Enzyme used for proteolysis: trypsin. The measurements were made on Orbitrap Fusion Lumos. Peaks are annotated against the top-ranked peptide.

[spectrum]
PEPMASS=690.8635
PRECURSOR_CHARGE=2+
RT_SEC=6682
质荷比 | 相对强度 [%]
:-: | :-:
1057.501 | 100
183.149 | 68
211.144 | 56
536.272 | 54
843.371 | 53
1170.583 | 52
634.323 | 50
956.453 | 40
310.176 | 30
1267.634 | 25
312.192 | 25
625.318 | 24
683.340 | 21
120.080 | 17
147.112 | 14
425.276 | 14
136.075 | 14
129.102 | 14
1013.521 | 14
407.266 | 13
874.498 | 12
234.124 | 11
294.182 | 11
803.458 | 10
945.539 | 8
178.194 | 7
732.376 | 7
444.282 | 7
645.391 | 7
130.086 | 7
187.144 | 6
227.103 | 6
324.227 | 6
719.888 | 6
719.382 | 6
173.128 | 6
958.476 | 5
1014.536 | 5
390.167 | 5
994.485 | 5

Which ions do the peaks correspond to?
147.11 (y_1 +K); 310.18 (y_2 +Y); 536.27 (y_4 +PE); 683.34 (y_5 +F); 843.37 (y_6 +C[+57.0215]); 956.45 (y_7 +I); 1057.50 (y_8 +T); 1170.58 (y_9 +L); 1267.63 (y_10 +P); 634.32 (y_10++); 211.14 (b_2 +IP); 324.23 (b_3 +L); 425.28 (b_4 +T); 129.10 (y_1-H2O); 130.09 (y_1-NH3); 625.32 (y_10-H2O++); 407.27 (b_4-H2O); 183.15 (a_2); 227.10 (PE internal); 294.18 (PLT-H2O internal); 312.19 (PLT internal); 390.17 (PEY internal); 732.38 (PLTIC[+57.0215]F internal); 120.08 (imm(F)); 136.08 (imm(Y))

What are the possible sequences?
IPLTIC[+57.0215]FPEYK
Est. probability: 0.99
Not ruled out: n/a

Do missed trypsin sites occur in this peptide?
Missed cleavages: none.

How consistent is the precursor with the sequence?
The calculated m/z is 690.8652, so the error is -2.5 ppm.

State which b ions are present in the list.
b2, b3 and b4.

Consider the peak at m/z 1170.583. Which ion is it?
You are looking at y_9 at m/z 1170.583, which corresponds to the last 9 residues (LTICFPEYK), charge 1+.